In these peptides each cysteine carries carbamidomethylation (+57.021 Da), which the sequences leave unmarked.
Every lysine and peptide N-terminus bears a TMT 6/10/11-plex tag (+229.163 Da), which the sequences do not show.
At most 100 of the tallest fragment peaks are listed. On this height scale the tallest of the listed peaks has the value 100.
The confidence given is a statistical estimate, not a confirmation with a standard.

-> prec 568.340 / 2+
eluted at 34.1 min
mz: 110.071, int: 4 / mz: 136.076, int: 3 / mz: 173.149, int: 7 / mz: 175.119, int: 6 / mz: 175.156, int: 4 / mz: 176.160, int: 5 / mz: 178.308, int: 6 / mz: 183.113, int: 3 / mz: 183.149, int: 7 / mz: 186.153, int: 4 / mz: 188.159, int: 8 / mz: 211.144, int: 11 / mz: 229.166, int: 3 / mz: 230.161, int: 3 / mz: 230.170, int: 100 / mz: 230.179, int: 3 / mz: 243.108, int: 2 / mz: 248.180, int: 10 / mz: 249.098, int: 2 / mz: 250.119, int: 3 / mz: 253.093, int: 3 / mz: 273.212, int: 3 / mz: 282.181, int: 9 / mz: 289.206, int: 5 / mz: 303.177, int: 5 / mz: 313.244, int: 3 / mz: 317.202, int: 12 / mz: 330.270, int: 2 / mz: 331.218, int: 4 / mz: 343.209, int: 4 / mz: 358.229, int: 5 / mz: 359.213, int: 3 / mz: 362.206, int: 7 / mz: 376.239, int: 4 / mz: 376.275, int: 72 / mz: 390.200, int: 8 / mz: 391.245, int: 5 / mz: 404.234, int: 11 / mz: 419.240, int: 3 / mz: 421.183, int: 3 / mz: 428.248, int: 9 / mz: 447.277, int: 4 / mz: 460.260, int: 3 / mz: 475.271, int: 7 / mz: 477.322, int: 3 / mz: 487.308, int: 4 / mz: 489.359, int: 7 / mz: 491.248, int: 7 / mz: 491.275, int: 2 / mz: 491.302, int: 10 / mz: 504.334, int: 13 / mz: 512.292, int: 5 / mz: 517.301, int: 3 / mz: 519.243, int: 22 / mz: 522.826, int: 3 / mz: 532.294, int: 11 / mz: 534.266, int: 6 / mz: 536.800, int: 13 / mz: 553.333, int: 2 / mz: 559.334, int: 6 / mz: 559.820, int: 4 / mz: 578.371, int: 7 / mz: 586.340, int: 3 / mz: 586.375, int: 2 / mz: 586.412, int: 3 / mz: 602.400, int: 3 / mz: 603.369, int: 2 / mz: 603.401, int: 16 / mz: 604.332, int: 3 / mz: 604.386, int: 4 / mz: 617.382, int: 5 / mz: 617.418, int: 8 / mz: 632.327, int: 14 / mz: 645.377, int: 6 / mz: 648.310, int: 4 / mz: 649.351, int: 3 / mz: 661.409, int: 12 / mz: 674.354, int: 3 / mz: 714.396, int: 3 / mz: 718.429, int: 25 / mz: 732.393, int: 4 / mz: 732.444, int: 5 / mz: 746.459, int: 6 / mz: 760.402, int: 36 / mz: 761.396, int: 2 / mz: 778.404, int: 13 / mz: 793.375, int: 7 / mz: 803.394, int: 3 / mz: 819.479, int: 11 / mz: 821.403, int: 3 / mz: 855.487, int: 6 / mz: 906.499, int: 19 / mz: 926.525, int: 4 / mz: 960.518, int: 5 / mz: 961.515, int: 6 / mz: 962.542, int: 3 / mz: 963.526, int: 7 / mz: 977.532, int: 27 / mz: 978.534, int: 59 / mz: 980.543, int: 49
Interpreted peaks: 230.170 [cleaved tag], 289.206 [a1], 317.202 [b1], 376.239 [a2], 376.275 [y1], 404.234 [b2], 447.277 [a3], 475.271 [b3], 491.302 [y2], 532.294 [b4], 559.334 [p-H2O++], 586.375 [y3-H2O], 604.386 [y3], 617.382 [a5], 645.377 [b5], 661.409 [y4], 732.444 [y5], 760.402 [b6], 819.479 [y6]
Plausible peptides:
1. SSAGLDK (prob. 0.99)
PTMs: only the fixed ones
Monoisotopic mass: 1134.6650 Da
From protein: Inositol-3-phosphate synthase 1 (Isyna1, Q9JHU9)
Location: 216-222

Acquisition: The sample was prepared from Mus musculus. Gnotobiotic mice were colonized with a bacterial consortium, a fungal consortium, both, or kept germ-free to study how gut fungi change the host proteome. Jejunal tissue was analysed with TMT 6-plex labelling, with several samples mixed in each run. Sample details: material: jejunal tissue. Proteolytic enzyme: trypsin. How were the spectra acquired? On Orbitrap Fusion Lumos, using HCD.